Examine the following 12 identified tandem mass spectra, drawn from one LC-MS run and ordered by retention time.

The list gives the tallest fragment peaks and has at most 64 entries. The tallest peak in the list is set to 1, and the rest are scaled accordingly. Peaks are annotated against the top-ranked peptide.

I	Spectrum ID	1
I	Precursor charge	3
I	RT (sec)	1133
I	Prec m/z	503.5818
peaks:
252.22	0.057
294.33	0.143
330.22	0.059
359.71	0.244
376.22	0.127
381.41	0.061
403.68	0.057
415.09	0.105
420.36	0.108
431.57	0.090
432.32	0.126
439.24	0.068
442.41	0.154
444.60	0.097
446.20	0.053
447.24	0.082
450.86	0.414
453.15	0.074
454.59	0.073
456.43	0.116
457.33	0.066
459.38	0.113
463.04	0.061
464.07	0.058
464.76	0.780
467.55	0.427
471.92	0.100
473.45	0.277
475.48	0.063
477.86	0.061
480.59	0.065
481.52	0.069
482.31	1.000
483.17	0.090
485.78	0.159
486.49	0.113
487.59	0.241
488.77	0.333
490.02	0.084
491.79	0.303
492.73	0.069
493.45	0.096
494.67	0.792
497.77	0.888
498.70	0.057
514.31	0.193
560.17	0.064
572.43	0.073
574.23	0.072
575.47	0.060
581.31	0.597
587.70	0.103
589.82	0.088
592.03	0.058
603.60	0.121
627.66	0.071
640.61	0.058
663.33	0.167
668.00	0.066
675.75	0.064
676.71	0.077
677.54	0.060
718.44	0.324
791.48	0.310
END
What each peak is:
482.31,y3
581.31,y4
718.44,y5
359.71,y5^2
589.82,y9^2
432.32,b2
663.33,b4
791.48,b5
464.76,b6^2
514.31,b7^2
668.00,b9^2
497.77,p-H2O^3
483.17,y3 13C
Top hit: [TMT6plex]-TTAC[Carbamidomethyl]QHVFC[Carbamidomethyl]R
Assignment confidence: very high
Residues whose order the peaks leave open: A3-C4, F8-C9

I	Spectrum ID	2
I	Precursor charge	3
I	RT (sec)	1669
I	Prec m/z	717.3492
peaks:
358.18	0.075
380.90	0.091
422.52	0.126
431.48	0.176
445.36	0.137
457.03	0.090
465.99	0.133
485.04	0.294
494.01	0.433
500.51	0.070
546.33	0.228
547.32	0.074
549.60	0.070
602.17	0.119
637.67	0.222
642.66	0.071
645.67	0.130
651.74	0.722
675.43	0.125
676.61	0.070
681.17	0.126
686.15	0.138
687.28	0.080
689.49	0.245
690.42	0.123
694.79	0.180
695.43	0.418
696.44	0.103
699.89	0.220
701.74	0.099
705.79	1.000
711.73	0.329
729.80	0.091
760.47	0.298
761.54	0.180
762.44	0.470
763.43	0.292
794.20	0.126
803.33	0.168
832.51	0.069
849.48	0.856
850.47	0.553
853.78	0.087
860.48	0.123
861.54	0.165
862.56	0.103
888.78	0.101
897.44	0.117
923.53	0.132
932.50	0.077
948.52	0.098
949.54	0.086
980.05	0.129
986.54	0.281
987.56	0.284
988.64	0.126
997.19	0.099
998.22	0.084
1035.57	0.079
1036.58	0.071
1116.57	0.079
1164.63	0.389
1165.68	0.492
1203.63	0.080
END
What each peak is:
546.33,y5
675.43,y6
762.44,y7
849.48,y8
986.54,y9
494.01,y9^2
602.17,y11^2
645.67,y12^2
853.78,y16^2
445.36,b2
689.49,b4
760.47,b5
861.54,b6
948.52,b7
1035.57,b8
1164.63,b9
651.74,b10^2
694.79,b11^2
832.51,y8-NH3
711.73,p-H2O^3
547.32,y5 13C
676.61,y6 13C
690.42,b4 13C
761.54,b5 13C
763.43,y7 13C
850.47,y8 13C
862.56,b6 13C
Top hit: [TMT6plex]-QSPFATSSEHSSENGSLR
Assignment confidence: very high
Residues whose order the peaks leave open: Q1-S2, P3-F4, N14-R18

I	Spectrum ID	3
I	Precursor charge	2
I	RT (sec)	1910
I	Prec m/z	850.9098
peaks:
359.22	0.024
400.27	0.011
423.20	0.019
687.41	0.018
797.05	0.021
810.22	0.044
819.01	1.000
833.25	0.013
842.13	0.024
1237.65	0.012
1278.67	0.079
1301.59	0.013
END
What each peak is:
423.20,y3
1301.59,y11
400.27,b2
687.41,b5
1278.67,b10
842.13,p-H2O^2
Top hit: [TMT6plex]-AVTGENNFTDTM[Oxidation]R
Assignment confidence: high
Residues whose order the peaks leave open: A1-V2, T3-E5, N6-D10, T11-R13

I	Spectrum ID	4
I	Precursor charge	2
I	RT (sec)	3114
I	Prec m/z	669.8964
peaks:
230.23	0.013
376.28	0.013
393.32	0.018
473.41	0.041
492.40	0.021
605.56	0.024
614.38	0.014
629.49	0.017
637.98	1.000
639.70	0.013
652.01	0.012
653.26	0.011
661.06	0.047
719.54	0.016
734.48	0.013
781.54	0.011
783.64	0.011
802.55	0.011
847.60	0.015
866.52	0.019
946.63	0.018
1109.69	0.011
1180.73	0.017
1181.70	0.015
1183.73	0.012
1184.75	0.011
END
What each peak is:
473.41,y2
393.32,b1
492.40,b2
605.56,b3
719.54,b4
866.52,b5
661.06,p-H2O^2
Top hit: [TMT6plex]-YVINM[Oxidation]PK[TMT6plex]
Assignment confidence: high
Residues whose order the peaks leave open: P6-K7

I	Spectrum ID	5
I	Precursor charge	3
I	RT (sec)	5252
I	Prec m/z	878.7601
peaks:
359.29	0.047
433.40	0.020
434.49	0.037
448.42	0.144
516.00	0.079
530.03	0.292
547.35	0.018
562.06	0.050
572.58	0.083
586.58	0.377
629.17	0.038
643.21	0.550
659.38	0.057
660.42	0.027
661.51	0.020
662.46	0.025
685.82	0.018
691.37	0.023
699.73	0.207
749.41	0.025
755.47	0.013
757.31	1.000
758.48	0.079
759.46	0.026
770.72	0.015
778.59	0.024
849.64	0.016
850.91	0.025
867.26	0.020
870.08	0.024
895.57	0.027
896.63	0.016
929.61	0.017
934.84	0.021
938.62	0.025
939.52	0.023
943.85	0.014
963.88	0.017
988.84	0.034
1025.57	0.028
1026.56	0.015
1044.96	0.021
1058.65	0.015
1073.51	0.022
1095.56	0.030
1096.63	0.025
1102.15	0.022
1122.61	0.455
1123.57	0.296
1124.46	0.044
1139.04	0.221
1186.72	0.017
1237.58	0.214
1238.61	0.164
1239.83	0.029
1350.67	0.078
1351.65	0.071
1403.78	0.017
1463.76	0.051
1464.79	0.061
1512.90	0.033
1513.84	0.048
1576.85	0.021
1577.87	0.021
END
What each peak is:
359.29,y3
547.35,y5
691.37,y7
1025.57,y10
1122.61,y11
562.06,y11^2
1237.58,y12
1350.67,y13
1463.76,y14
1576.85,y15
988.84,y18^2
659.38,b3
758.48,b4
895.57,b5
448.42,b5^2
1058.65,b6
530.03,b6^2
586.58,b7^2
643.21,b8^2
699.73,b9^2
1512.90,b10
757.31,b10^2
660.42,b3 13C
759.46,b4 13C
896.63,b5 13C
1026.56,y10 13C
1123.57,y11 13C
1238.61,y12 13C
1351.65,y13 13C
1577.87,y15 13C
Top hit: [TMT6plex]-YHEVHYILLDPSC[Carbamidomethyl]SGSGMPSR
Assignment confidence: very high
Residues whose order the peaks leave open: Y1-E3, S12-S14, G15-S16, G17-M18, P19-R21

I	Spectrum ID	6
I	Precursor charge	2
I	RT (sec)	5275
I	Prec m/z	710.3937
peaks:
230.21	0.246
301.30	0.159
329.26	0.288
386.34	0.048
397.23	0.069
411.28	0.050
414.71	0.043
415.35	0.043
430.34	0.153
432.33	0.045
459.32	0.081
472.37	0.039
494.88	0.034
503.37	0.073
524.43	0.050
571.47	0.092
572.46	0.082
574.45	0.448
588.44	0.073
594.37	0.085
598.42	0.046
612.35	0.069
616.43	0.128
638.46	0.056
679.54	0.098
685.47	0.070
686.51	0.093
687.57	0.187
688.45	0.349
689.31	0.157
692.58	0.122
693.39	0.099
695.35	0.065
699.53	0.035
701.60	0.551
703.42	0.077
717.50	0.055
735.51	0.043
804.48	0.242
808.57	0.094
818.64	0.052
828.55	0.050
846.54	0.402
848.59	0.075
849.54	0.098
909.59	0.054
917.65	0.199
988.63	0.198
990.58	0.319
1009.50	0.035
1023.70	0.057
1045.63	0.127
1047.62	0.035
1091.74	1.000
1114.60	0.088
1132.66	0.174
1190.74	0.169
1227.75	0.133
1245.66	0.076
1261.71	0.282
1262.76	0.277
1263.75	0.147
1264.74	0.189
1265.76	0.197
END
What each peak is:
432.33,y4
503.37,y5
574.45,y6
703.42,y7
804.48,y8
990.58,y9
1091.74,y10
329.26,b1
430.34,b2
616.43,b3
717.50,b4
846.54,b5
917.65,b6
988.63,b7
1045.63,b8
1132.66,b9
1245.66,b10
415.35,y4-NH3
685.47,y7-H2O
686.51,y7-NH3
598.42,b3-H2O
699.53,b4-H2O
828.55,b5-H2O
1114.60,b9-H2O
1227.75,b10-H2O
301.30,a1
588.44,a3
701.60,p-H2O^2
Top hit: [TMT6plex]-VTWTEAAGSIR
Assignment confidence: very high
Residues whose order the peaks leave open: none

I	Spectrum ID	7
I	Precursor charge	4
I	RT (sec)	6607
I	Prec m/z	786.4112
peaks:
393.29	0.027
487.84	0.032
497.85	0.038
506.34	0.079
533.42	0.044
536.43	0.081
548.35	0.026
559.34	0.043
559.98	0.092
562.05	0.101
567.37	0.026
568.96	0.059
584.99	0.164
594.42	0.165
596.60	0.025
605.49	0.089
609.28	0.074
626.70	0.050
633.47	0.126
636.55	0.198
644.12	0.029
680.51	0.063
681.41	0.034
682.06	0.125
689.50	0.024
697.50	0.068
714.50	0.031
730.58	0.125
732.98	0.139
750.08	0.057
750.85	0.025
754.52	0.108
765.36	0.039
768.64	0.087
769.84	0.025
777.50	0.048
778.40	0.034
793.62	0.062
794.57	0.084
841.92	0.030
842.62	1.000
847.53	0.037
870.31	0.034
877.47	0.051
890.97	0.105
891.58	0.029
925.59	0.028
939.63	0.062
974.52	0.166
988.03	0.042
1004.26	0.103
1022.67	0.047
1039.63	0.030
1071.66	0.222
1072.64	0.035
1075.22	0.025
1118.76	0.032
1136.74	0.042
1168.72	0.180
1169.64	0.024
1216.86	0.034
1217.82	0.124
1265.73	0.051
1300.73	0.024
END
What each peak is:
877.47,y8
974.52,y9
1071.66,y10
536.43,y10^2
1168.72,y11
584.99,y11^2
1265.73,y12
633.47,y12^2
682.06,y13^2
730.58,y14^2
1004.26,y21^2
1039.63,y22^2
1075.22,y23^2
847.53,b7
1136.74,b10
842.62,b17^2
890.97,b18^2
939.63,b19^2
988.03,b20^2
1072.64,y10 13C
1169.64,y11 13C
Top hit: [TMT6plex]-LTMSAGGFAAPGHAAGGPPPPPPPLGPHSNR
Assignment confidence: very high
Residues whose order the peaks leave open: L1-G7, P11-G17, P24-R31

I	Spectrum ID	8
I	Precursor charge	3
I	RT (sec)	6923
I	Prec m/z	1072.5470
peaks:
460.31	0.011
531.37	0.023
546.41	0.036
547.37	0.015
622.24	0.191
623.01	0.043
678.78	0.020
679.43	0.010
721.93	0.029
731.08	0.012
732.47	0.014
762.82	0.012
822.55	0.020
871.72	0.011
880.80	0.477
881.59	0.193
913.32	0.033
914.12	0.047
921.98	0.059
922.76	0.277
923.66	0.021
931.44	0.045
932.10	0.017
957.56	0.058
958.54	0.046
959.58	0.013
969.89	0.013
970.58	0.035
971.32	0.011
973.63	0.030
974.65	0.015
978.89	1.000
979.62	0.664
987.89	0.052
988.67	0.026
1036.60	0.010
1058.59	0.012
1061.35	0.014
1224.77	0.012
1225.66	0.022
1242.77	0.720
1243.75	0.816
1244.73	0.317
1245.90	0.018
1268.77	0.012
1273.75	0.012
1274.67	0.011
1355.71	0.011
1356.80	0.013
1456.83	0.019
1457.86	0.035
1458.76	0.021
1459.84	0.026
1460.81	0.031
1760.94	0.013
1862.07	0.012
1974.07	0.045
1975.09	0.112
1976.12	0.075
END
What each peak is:
546.41,y5
732.47,y7
957.56,y9
1242.77,y12
622.24,y12^2
1456.83,y14
460.31,b2
531.37,b3
973.63,b7
1273.75,b10
1459.84,b12
880.80,b15^2
1974.07,b17
987.89,b17^2
1225.66,y12-NH3
921.98,b16-H2O^2
978.89,b17-H2O^2
547.37,y5 13C
974.65,b7 13C
1274.67,b10 13C
Top hit: [TMT6plex]-TEAPESEVSNSVSNVTIPSTPQSVGVNTR
Assignment confidence: high
Residues whose order the peaks leave open: T1-E2, P4-E7, V8-N10, S11-V12, S13-V15, T16-I17, P18-T20, P21-Q22, S23-V24, G25-R29

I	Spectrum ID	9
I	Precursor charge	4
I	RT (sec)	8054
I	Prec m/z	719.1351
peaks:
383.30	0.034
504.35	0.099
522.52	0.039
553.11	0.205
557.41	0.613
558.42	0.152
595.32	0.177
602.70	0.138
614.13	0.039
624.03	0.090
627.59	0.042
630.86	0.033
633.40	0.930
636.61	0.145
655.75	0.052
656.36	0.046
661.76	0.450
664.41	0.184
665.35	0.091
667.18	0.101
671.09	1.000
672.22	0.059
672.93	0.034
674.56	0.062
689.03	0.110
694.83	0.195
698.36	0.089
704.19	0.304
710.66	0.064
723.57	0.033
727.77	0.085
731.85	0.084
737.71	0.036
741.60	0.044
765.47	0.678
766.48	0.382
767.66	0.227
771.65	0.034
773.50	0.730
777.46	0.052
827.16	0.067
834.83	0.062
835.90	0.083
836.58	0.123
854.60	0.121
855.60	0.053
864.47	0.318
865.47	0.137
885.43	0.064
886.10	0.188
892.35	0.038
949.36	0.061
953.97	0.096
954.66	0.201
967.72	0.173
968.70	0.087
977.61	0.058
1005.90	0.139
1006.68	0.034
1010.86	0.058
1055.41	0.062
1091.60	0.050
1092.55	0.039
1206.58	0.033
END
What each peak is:
504.35,y5
664.41,y6
765.47,y7
383.30,y7^2
864.47,y8
977.61,y9
1091.60,y10
1206.58,y11
771.65,y14^2
835.90,y15^2
885.43,y16^2
953.97,y17^2
773.50,y21^3
557.41,b3
741.60,b5
854.60,b6
967.72,b7
553.11,b8^2
602.70,b9^2
667.18,b10^2
633.40,b15^3
1005.90,b16^2
671.09,b16^3
1055.41,b17^2
704.19,b17^3
723.57,b5-H2O
636.61,y17^3 or b4-H2O
558.42,b3 13C
665.35,y6 13C
766.48,y7 13C
855.60,b6 13C
865.47,y8 13C
968.70,b7 13C
1092.55,y10 13C
Top hit: [TMT6plex]-IVDPSLIHVEVVHDNLVTC[Carbamidomethyl]GNSAR
Assignment confidence: very high
Residues whose order the peaks leave open: I1-D3, P4-S5, V11-H13, G20-R24

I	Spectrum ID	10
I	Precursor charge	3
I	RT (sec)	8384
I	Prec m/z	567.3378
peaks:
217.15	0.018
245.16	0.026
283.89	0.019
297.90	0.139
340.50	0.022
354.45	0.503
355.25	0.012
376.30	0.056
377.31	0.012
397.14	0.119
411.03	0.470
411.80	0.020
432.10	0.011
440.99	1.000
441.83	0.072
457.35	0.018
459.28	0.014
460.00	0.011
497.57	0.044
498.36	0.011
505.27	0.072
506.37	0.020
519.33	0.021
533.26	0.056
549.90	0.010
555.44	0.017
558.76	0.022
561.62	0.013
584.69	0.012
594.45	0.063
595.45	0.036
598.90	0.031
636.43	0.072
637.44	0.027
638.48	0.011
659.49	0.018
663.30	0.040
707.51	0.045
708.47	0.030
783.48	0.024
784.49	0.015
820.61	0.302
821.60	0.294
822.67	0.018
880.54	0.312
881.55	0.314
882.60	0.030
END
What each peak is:
376.30,y1
505.27,y2
636.43,y3
783.48,y4
880.54,y5
440.99,y5^2
497.57,y6^2
594.45,b4
297.90,b4^2
707.51,b5
354.45,b5^2
820.61,b6
411.03,b6^2
377.31,y1 13C
506.37,y2 13C
637.44,y3 13C
784.49,y4 13C
Top hit: [TMT6plex]-AVGHLIPFMEK[TMT6plex]
Assignment confidence: very high
Residues whose order the peaks leave open: A1-H4

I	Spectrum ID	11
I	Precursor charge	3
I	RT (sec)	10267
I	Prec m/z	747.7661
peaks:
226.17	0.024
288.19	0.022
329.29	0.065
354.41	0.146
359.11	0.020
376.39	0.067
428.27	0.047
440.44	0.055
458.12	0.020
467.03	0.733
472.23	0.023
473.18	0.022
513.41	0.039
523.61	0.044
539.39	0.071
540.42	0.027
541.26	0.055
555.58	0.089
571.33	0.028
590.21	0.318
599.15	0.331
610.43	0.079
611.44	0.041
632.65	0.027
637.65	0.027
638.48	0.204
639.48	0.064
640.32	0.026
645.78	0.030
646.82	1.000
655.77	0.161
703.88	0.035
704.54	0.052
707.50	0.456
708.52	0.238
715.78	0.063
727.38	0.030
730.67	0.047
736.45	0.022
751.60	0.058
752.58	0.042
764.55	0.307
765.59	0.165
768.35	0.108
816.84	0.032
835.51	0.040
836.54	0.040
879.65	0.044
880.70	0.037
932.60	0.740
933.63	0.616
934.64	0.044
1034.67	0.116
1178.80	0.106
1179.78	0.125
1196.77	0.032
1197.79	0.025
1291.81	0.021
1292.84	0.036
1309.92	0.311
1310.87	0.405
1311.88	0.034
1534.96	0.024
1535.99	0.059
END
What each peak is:
288.19,y2
513.41,y4
610.43,y5
707.50,y6
354.41,y6^2
764.55,y7
835.51,y8
932.60,y9
467.03,y9^2
523.61,y10^2
329.29,b1
539.39,b3
638.48,b4
751.60,b5
879.65,b6
555.58,b8^2
1196.77,b9
599.15,b9^2
1309.92,b10
655.77,b10^2
703.88,b11^2
1534.96,b13
768.35,b13^2
1178.80,b9-H2O
1179.78,b9-NH3
590.21,b9-H2O^2
1291.81,b10-H2O
1292.84,b10-NH3
730.67,b12-H2O^2
540.42,b3 13C
611.44,y5 13C
639.48,b4 13C
708.52,y6 13C
765.59,y7 13C
1197.79,b9 13C
Top hit: [TMT6plex]-VPIVIQDDSLPAGPPPQIR
Assignment confidence: very high
Residues whose order the peaks leave open: P2-I3, P16-Q17, I18-R19

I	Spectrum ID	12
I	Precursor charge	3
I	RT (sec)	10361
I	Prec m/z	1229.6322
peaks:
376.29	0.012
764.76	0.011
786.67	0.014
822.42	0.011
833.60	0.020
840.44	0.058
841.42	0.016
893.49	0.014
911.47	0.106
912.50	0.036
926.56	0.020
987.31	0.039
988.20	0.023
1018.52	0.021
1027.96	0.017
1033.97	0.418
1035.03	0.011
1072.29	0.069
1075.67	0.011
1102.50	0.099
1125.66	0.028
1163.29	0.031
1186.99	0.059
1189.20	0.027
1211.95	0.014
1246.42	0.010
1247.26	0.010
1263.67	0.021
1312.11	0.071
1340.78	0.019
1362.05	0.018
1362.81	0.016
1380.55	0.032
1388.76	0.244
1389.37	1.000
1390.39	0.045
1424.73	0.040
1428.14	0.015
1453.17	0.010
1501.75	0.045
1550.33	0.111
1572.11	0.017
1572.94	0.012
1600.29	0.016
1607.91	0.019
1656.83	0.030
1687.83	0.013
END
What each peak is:
833.60,y5
1018.52,y17^2
1102.50,y19^2
1263.67,y23^2
1312.11,y24^2
1388.76,y26^2
1424.73,y27^2
1501.75,y29^2
1033.97,y30^3
1072.29,y31^3
1125.66,y32^3
1163.29,y33^3
840.44,b8
911.47,b9
841.42,b8 13C
912.50,b9 13C
Top hit: [Acetyl]-SALC[Carbamidomethyl]DPPGAPGPPGPAPATHGPAPLSAQELSQEIK[TMT6plex]
Assignment confidence: high
Residues whose order the peaks leave open: S1-A2, P7-G8, P10-G11, P13-A16, P17-A18, T19-L30, S31-K35

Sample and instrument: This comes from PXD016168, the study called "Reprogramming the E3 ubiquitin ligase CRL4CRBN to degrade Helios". Sample source (organism): Homo sapiens. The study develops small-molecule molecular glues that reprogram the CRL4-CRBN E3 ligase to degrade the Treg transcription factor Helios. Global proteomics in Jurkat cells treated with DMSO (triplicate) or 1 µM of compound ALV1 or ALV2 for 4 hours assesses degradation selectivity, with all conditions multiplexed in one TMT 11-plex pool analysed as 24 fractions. The sample: run type: fraction series; strain: Jurkat; material: cells; health: T-cell acute lymphoblastic leukemia cell line; time: 4 hours; tmt channels: vehicle (DMSO) x3, ALV1 1 µM, ALV2 1 µM; fraction: 17. The proteins had been digested by trypsin. MS/MS on Orbitrap Fusion Lumos, fragmentation by CID. Fragment tolerance: 0.5 m/z.